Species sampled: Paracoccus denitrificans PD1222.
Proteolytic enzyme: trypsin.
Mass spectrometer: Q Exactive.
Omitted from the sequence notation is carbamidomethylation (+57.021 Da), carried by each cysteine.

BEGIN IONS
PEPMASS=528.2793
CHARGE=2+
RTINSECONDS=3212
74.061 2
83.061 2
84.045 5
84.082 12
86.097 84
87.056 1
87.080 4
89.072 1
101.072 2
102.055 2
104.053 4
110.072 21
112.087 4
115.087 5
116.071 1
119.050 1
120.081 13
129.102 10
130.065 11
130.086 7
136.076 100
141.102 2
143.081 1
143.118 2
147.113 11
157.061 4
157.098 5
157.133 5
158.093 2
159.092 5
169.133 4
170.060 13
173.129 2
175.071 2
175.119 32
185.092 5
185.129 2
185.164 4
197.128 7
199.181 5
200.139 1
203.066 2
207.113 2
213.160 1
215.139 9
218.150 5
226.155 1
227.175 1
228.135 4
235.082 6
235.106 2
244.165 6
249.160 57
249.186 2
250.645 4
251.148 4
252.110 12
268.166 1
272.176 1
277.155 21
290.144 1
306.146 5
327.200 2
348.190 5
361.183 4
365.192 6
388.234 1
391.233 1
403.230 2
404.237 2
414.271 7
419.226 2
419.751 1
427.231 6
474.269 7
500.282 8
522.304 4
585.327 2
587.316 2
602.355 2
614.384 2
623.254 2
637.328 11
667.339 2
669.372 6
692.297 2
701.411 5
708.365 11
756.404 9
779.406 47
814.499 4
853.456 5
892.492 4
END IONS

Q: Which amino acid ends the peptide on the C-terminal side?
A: The residue is arginine (R).

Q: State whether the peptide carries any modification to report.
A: None.

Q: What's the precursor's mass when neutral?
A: Neutral mass = 2 × (m/z − 1.00728) = 1054.544 Da.

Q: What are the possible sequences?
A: YLAAYLADR
P(correct): 0.99

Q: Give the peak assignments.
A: 86.097 (Imm-L/I) | 112.087 (Imm-R-NH3) | 115.087 (AA-CO internal) | 136.076 (Imm-Y) | 143.081 (AA internal) | 157.133 (LA-CO internal) | 158.093 (y(1)-NH3) | 175.119 (y(1)) | 185.129 (LA internal) | 207.113 (AY-CO internal) | 235.106 (AY internal) | 249.160 (a(2)) | 277.155 (b(2)) | 290.144 (y(2)) | 306.146 (AAY internal) | 348.190 (b(3)) | 361.183 (y(3)) | 391.233 (a(4)) | 419.226 (b(4)) | 474.269 (y(4)) | 637.328 (y(5)) | 708.365 (y(6)) | 779.406 (y(7)) | 892.492 (y(8))

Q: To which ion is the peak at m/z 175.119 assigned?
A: Peak m/z 175.119 -> y(1): the last residue (R), charge 1+.

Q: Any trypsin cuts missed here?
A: No missed cleavages.